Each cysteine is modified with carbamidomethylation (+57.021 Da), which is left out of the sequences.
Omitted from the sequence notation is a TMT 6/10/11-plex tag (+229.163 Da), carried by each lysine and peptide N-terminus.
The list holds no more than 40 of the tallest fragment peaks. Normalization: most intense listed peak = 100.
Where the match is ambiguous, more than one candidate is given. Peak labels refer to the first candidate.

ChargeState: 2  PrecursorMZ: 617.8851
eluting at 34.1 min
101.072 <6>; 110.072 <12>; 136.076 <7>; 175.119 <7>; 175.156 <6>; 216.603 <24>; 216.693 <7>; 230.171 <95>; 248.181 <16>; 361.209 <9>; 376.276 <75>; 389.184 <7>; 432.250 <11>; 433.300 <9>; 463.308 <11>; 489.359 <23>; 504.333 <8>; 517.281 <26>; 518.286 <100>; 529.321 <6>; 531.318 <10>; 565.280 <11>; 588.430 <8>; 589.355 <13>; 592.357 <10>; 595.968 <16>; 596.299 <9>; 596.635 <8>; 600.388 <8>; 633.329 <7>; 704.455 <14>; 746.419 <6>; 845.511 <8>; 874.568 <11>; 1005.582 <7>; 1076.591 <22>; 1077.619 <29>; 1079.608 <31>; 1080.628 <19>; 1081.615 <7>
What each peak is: 230.17 [tag ion] | 361.21 [b1] | 376.28 [y1] | 432.25 [b2] | 489.36 [y2] | 531.32 [b3] | 704.46 [y4] | 746.42 [b5] | 874.57 [y6]
Best match: MAVTNLK (prob. 98%)
Intensity explained: 35%
Backbone bonds with an ion: 5 of 6
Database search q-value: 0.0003
Source protein: Exocyst complex component 2 (Exoc2, O54921)
Position in protein: 185-191
Measured neutral mass: 1233.756 Da

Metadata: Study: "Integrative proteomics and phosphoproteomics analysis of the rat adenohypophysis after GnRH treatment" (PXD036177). The sample was obtained from Rattus norvegicus. Experimental condition: material: adenohypophysis; multiplexed conditions: negative control and GnRH (gonadorelin) treated. The protein sample was treated with trypsin for digestion. Acquisition: HCD on Q Exactive HF.